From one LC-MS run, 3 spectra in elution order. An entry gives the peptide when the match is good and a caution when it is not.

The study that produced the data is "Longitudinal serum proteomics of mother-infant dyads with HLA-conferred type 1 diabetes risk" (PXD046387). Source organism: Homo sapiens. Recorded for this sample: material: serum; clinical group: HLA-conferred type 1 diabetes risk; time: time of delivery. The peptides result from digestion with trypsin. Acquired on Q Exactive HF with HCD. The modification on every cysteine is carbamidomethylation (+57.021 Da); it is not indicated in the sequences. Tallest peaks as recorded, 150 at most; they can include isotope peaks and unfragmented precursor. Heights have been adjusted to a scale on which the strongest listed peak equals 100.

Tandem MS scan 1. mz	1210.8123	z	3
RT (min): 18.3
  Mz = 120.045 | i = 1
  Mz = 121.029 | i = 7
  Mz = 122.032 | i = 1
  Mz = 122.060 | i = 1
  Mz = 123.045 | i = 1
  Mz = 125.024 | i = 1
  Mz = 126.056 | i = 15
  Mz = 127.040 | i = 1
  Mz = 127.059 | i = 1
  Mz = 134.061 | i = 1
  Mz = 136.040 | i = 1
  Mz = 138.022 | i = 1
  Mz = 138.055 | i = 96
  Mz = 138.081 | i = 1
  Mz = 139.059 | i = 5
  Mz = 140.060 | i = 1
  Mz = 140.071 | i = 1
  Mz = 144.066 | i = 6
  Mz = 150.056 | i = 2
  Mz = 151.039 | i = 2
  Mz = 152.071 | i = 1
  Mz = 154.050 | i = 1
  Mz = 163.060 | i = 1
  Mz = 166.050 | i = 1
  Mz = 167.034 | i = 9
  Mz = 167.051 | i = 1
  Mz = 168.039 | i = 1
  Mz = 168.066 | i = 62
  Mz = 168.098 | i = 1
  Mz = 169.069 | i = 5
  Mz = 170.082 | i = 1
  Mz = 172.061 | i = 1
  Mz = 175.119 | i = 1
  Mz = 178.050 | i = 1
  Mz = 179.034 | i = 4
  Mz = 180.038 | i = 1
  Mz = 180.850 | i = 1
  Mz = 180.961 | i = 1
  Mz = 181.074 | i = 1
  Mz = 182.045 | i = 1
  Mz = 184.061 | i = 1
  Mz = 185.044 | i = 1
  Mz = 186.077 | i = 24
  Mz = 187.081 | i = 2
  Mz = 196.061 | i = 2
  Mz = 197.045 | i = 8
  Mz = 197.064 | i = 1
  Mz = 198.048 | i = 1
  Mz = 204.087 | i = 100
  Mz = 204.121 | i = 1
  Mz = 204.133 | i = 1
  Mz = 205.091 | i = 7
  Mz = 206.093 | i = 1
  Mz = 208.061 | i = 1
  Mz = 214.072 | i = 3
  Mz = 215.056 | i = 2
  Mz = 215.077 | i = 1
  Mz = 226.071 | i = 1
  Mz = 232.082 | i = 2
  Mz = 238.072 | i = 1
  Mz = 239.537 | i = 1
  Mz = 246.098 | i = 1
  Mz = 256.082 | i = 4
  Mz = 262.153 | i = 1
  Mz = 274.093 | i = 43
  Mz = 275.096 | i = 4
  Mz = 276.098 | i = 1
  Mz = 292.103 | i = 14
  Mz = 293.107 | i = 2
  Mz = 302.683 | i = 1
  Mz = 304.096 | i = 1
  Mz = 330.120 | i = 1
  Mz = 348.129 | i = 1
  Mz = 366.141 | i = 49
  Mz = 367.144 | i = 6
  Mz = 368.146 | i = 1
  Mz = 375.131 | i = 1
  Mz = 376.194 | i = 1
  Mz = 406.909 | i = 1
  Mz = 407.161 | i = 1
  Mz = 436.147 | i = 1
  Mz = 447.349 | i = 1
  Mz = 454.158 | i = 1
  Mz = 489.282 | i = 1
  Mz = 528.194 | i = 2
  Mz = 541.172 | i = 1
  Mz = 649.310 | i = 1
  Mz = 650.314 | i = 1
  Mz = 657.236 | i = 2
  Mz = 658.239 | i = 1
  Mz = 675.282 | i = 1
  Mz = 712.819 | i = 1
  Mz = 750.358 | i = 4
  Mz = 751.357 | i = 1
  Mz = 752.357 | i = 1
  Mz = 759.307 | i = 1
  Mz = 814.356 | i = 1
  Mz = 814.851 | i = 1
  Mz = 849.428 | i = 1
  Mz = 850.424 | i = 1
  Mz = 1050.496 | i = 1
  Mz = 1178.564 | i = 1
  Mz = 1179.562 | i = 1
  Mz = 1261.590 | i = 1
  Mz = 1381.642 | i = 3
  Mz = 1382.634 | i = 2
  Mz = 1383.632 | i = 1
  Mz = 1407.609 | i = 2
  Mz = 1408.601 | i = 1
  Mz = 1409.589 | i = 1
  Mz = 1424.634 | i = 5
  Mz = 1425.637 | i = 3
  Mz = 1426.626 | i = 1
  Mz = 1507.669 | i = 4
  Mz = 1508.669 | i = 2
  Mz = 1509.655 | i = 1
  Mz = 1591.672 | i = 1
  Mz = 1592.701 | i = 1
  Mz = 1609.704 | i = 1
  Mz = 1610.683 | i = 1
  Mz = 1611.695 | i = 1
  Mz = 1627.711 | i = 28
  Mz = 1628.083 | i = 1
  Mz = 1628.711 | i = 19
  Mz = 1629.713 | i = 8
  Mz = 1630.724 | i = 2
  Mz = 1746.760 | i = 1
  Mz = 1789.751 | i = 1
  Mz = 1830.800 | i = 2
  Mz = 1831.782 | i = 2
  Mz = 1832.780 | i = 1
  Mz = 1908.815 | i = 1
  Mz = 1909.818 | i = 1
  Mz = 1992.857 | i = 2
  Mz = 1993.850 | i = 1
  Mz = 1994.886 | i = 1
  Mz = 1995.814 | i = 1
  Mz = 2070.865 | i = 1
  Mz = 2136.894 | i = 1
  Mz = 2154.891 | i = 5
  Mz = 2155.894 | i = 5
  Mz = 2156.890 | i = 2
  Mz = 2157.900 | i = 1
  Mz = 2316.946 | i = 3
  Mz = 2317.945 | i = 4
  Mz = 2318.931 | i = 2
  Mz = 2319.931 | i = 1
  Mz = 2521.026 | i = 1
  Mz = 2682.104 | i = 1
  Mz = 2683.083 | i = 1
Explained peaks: 376.194 y3 | 489.282 y4 | 649.310 y5 | 750.358 y6 | 849.428 y7 | 138.055 HexNAc fragment oxonium | 144.066 HexNAc fragment oxonium | 168.066 HexNAc-2H2O oxonium | 186.077 HexNAc-H2O oxonium | 204.087 HexNAc oxonium | 274.093 NeuAc-H2O oxonium | 292.103 NeuAc oxonium | 366.141 HexHexNAc oxonium | 528.194 Hex2HexNAc oxonium | 657.236 HexHexNAcNeuAc oxonium | 1424.634 Y0 | 1627.711 Y1 | 1830.800 Y2 | 1992.857 Y3 | 2154.891 Y4 | 2316.946 Y5 | 139.059 HexNAc fragment oxonium isotope | 140.060 HexNAc fragment oxonium 2nd isotope | 169.069 HexNAc-2H2O oxonium isotope | 187.081 HexNAc-H2O oxonium isotope | 205.091 HexNAc oxonium isotope | 206.093 HexNAc oxonium 2nd isotope | 275.096 NeuAc-H2O oxonium isotope | 276.098 NeuAc-H2O oxonium 2nd isotope | 293.107 NeuAc oxonium isotope | 367.144 HexHexNAc oxonium isotope | 368.146 HexHexNAc oxonium 2nd isotope | 650.314 y5 isotope | 658.239 HexHexNAcNeuAc oxonium isotope | 751.357 y6 isotope | 752.357 y6 2nd isotope | 850.424 y7 isotope | 1425.637 Y0 isotope | 1628.711 Y1 isotope | 1629.713 Y1 2nd isotope | 1630.724 Y1 3rd isotope | 1993.850 Y3 isotope | 2155.894 Y4 isotope | 2156.890 Y4 2nd isotope | 2157.900 Y4 3rd isotope | 2317.945 Y5 isotope | 2318.931 Y5 2nd isotope | 2319.931 Y5 3rd isotope
First choice: MDGASN[+2204.7724]VTCINSR via the M+1 peak
Match probability: 0.90

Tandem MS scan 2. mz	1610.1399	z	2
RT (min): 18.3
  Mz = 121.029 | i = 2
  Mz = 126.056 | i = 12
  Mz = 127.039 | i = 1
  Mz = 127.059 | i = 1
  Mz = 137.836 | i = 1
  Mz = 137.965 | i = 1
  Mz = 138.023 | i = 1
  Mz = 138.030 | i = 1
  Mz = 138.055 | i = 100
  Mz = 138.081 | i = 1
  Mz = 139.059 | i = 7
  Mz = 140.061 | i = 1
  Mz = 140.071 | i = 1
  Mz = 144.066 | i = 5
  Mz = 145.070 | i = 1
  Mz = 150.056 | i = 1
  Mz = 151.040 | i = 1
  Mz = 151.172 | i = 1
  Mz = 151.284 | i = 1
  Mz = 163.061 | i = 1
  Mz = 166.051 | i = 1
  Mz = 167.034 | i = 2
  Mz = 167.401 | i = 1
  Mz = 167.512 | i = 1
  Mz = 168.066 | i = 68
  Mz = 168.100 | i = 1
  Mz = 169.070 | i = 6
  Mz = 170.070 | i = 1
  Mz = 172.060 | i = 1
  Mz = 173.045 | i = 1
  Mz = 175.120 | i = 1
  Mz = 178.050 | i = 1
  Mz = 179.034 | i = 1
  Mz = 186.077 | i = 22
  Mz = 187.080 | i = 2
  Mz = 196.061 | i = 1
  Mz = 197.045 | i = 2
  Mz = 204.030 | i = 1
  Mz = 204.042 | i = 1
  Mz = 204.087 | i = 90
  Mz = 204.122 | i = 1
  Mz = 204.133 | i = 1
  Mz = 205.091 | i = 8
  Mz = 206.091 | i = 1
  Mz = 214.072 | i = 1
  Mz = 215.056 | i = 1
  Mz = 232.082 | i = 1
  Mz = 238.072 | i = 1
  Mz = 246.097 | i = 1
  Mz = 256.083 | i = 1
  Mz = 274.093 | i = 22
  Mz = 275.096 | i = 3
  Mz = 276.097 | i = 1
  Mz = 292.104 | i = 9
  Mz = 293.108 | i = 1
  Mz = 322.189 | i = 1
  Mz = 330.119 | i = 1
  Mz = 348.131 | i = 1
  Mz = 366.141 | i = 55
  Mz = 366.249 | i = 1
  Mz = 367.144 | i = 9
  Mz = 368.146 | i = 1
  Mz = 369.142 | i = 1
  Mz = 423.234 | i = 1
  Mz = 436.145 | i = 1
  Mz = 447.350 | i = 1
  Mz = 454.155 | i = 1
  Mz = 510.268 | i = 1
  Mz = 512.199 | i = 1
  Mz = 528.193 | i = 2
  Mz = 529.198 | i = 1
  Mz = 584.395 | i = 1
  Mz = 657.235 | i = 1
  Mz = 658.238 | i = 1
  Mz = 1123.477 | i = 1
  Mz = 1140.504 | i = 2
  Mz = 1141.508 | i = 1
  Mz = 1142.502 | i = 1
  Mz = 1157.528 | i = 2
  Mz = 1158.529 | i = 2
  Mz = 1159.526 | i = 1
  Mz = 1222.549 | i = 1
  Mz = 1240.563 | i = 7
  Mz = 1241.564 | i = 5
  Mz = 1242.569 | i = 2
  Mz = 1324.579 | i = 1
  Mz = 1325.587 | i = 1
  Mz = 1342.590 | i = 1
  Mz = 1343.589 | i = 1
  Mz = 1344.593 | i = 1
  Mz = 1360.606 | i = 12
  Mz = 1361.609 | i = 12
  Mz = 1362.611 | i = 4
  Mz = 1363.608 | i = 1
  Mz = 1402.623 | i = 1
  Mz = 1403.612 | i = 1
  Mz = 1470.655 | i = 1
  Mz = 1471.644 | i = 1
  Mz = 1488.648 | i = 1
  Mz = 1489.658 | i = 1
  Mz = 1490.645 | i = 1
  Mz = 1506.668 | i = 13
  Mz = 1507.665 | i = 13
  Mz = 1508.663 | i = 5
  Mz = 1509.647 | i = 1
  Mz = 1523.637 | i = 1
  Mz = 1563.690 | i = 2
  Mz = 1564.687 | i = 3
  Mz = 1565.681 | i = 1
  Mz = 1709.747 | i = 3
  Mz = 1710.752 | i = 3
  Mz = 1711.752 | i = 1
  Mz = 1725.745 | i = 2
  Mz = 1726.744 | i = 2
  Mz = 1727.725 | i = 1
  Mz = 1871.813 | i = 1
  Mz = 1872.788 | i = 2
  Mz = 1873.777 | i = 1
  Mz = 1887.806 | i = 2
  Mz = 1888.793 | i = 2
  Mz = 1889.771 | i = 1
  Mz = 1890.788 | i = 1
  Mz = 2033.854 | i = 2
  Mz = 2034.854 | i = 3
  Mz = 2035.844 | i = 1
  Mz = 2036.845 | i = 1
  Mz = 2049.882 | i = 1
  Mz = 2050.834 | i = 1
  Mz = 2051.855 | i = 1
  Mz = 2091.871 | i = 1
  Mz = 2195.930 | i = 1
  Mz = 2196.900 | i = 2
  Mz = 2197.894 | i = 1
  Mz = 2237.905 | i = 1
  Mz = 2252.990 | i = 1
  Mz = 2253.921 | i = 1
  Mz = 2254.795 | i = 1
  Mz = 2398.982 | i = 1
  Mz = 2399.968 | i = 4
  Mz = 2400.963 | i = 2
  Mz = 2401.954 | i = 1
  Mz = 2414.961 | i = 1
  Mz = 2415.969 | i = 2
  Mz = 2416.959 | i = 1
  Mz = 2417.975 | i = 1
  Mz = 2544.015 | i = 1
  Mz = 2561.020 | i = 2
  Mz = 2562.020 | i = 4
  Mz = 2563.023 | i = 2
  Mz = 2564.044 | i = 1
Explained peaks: no assignments
First choice: unknown

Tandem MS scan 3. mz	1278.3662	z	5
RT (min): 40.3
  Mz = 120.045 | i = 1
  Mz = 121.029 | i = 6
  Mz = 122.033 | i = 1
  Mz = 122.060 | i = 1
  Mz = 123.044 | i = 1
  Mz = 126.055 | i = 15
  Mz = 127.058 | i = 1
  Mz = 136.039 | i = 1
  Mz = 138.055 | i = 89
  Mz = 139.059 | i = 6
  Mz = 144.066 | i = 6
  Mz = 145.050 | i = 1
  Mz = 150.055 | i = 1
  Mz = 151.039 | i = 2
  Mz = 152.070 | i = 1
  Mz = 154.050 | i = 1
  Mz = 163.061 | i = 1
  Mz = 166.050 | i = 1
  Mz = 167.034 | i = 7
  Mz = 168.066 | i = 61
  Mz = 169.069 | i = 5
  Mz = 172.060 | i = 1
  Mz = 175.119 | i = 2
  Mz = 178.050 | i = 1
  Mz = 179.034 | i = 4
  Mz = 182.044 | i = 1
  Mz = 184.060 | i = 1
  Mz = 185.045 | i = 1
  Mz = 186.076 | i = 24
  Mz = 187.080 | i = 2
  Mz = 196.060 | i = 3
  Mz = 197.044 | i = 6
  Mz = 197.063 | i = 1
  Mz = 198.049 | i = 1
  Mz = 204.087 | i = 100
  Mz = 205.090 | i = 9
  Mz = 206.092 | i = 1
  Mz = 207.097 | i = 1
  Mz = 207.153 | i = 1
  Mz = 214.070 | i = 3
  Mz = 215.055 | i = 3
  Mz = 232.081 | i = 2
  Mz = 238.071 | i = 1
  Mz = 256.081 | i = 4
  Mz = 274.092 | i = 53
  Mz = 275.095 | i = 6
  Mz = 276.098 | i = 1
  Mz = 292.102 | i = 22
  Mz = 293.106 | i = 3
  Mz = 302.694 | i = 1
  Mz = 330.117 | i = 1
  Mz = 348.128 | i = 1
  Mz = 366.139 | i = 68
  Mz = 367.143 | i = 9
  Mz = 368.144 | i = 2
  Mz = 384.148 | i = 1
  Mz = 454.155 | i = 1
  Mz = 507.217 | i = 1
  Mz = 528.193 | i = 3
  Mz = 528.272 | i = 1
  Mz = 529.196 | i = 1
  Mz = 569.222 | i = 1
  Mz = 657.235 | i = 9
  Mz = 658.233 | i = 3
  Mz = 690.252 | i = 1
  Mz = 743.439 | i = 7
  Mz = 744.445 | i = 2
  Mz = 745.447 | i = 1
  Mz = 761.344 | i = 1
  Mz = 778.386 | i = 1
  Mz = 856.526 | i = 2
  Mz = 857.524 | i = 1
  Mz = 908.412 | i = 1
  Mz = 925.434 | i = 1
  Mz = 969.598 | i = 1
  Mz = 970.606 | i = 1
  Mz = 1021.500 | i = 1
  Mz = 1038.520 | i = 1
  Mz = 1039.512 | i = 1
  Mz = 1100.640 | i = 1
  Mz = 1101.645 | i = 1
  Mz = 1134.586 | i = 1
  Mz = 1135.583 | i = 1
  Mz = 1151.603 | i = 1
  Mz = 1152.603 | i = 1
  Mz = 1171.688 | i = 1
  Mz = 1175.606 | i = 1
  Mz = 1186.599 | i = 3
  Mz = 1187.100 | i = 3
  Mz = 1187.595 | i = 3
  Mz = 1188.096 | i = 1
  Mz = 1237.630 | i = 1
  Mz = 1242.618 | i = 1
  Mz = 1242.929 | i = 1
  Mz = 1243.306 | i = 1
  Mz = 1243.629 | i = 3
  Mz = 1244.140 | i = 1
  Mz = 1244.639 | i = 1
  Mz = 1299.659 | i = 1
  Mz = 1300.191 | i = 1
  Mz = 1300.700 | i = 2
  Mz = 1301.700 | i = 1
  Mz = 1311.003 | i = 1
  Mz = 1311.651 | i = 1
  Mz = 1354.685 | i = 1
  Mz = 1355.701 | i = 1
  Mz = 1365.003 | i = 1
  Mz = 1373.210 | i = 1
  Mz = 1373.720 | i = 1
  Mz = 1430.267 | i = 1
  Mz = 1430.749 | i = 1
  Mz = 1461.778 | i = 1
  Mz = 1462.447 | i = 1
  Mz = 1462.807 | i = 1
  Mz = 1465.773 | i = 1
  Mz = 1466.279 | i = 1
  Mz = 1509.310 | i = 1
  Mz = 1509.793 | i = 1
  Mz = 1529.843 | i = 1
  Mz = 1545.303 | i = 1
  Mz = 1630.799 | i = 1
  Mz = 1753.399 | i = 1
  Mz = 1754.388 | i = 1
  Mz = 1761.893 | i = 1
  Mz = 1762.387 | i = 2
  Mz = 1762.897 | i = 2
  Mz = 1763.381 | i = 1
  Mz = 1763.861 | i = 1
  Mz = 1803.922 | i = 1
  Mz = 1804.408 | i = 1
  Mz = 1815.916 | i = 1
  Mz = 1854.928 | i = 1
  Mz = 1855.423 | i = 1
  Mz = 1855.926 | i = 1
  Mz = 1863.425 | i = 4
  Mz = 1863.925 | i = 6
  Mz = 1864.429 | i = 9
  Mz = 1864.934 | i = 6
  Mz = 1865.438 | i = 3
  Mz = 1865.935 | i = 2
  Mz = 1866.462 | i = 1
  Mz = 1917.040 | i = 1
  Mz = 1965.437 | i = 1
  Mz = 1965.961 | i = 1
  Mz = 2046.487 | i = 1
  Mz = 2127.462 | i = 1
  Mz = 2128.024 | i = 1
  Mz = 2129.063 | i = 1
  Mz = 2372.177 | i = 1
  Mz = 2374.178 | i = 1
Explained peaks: 175.119 y1 | 743.439 y6 | 856.526 y7 | 969.598 y8 | 1171.688 y10 | 1186.599 y20++ | 1038.520 b10 | 1151.603 b11 | 1134.586 b11-NH3 | 138.055 HexNAc fragment oxonium | 144.066 HexNAc fragment oxonium | 168.066 HexNAc-2H2O oxonium | 186.076 HexNAc-H2O oxonium | 204.087 HexNAc oxonium | 366.139 HexHexNAc oxonium | 528.193 Hex2HexNAc oxonium | 1761.893 Y0++ | 1863.425 Y1++ | 139.059 HexNAc fragment oxonium isotope | 169.069 HexNAc-2H2O oxonium isotope | 187.080 HexNAc-H2O oxonium isotope | 205.090 HexNAc oxonium isotope | 206.092 HexNAc oxonium 2nd isotope | 367.143 HexHexNAc oxonium isotope | 368.144 HexHexNAc oxonium 2nd isotope | 529.196 Hex2HexNAc oxonium isotope | 744.445 y6 isotope | 745.447 y6 2nd isotope | 857.524 y7 isotope | 970.606 y8 isotope | 1135.583 b11-NH3 isotope | 1152.603 b11 isotope | 1187.100 y20++ isotope | 1187.595 y20++ 2nd isotope | 1188.096 y20++ 3rd isotope | 1762.387 Y0++ isotope | 1762.897 Y0++ 2nd isotope | 1863.925 Y1++ isotope | 1864.429 Y1++ 2nd isotope | 1864.934 Y1++ 3rd isotope
First choice: YTGNASALFILPDQDKMEEVEAMLLPETLKR, glycosylated (about 2864 Da of glycan, composition uncertain), taking the precursor as the M+1 isotope peak
Match probability: 0.90